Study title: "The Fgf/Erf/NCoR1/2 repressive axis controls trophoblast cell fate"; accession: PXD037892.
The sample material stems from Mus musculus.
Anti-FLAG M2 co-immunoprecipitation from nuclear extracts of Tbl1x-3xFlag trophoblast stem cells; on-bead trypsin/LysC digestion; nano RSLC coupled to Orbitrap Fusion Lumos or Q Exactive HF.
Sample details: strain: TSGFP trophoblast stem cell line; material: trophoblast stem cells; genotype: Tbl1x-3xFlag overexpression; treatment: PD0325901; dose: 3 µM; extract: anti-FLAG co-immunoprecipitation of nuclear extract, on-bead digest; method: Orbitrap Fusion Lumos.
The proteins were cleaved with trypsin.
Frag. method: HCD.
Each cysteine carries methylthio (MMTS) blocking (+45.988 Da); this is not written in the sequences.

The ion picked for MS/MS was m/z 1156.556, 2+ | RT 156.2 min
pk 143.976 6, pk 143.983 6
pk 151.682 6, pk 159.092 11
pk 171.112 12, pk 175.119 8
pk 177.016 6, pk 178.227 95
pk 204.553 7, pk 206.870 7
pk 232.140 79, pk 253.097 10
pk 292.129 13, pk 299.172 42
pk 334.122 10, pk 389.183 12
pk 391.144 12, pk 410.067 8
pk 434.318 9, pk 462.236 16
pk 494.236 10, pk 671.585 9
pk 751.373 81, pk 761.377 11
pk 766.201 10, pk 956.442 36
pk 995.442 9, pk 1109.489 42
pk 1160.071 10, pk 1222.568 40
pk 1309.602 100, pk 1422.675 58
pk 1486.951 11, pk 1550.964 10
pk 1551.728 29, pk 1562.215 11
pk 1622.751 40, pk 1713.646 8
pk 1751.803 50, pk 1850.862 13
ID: GLQYVEAEISINEDGTVFDGR (0.99)
Modified residues: none; Theoretical neutral mass: 2311.0968 Da; Intensity explained: 68%; Cleavages seen: 15 of 20; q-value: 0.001; Taxon: Mus musculus; Stretches of unproven order: G1-L2, E13-D14, G15-V17, F18-D19
Assignments:
* 1309.602 = y12
* 751.373 = y7
* 232.140 = y2
* 1422.675 = y13
* 1751.803 = y16
* 299.172 = b3
* 1109.489 = y10
* 1622.751 = y15
* 1222.568 = y11
* 1551.728 = y14
* 462.236 = b4
* 1850.862 = y17
* 292.129 = int(QY)
* 171.112 = b2
* 761.377 = b7
* 494.236 = y4
* 995.442 = y9
* 175.119 = y1